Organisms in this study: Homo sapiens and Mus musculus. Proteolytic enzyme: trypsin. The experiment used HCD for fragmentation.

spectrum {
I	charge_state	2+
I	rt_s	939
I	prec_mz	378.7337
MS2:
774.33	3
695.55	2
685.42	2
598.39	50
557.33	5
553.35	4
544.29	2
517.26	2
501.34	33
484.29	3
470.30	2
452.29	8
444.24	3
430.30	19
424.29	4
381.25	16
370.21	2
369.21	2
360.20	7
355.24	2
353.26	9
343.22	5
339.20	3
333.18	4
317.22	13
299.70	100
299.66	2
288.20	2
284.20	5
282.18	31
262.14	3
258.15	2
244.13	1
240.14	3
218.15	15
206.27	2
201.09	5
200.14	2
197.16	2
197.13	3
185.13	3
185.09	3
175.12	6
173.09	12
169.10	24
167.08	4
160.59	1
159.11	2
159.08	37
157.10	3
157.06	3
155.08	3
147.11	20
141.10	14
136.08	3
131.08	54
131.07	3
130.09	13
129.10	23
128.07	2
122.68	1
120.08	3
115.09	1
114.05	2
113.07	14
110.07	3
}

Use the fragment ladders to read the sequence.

In neutral form, the 2+ precursor at m/z 378.7337 has a mass of 755.453 Da.

y-ion series, C-terminus onward, starting at 19.018 (water plus a proton):
y1 147.11: +128.09 = K
y2 218.15: +71.04 = A
y3 317.22: +99.07 = V
y4 430.30: +113.08 = L/I
y5 501.34: +71.04 = A
y6 598.39: +97.05 = P
y7 685.42: +87.03 = S
From the last y ion up to MH+: 71.04 = A

The matched peptide is ASPALVAK, calculated mass 755.454 Da. The mass differences alone cannot distinguish L from I.

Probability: 0.99
Ions assigned: {"147.11": "y(1) +K", "218.15": "y(2) +A", "317.22": "y(3) +V", "430.30": "y(4) +L", "501.34": "y(5) +A", "598.39": "y(6) +P", "299.70": "y(6)^2+", "685.42": "y(7) +S", "343.22": "y(7)^2+", "159.08": "b(2) +AS", "129.10": "y(1)-H2O", "130.09": "y(1)-NH3", "200.14": "y(2)-H2O", "131.08": "a(2)", "141.10": "internal PA-CO", "157.10": "internal SP-CO", "167.08": "internal SP-H2O", "169.10": "internal PA", "185.09": "internal SP", "185.13": "internal AL", "282.18": "internal PAL", "284.20": "internal ALV", "381.25": "internal PALV", "452.29": "internal PALVA"}